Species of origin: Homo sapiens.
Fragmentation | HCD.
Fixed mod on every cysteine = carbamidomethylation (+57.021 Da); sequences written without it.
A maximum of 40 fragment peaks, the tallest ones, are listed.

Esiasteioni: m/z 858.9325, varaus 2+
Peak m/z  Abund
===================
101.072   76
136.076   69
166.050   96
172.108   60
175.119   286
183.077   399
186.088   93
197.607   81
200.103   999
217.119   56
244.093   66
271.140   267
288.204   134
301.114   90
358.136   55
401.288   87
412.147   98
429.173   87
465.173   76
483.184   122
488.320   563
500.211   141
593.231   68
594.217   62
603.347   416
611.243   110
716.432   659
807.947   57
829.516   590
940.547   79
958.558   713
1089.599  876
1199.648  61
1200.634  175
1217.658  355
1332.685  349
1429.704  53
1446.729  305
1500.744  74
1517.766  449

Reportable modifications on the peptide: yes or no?
No.

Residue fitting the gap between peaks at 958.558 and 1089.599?
Subtraction gives 131.041, which matches the residue mass of methionine (M) (131.040).

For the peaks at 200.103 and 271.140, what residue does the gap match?
The difference is 71.037, which corresponds to alanine (A), residue mass 71.037.

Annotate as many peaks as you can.
175.119	y1 +R
288.204	y2 +I
401.288	y3 +L
488.320	y4 +S
603.347	y5 +D
716.432	y6 +L
829.516	y7 +I
958.558	y8 +E
1089.599	y9 +M
1217.658	y10 +Q
1332.685	y11 +D
1446.729	y12 +N
1517.766	y13 +A
200.103	b2 +AQ
271.140	b3 +A
500.211	b5 +ND
940.547	y8-18
1199.648	y10-18
1200.634	y10-17
1429.704	y12-17
1500.744	y13-17
183.077	b2-17
483.184	b5-17
611.243	b6-17
172.108	a2
186.088	internal-AN
244.093	internal-DQ
301.114	internal-AND
358.136	internal-NDQ
429.173	internal-QAND
101.072	imm. Q

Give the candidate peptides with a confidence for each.
AQANDQMEILDSLIR 99%

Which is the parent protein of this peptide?
Desmoplakin (DSP, P15924), residues 112 to 126.

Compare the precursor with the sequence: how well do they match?
Calculated m/z 858.9329 implies an error of -0.5 ppm.

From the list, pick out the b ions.
b2, b3 and b5.

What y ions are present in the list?
y1, y2, y3, y4, y5, y6, y7, y8, y9, y10, y11, y12 and y13.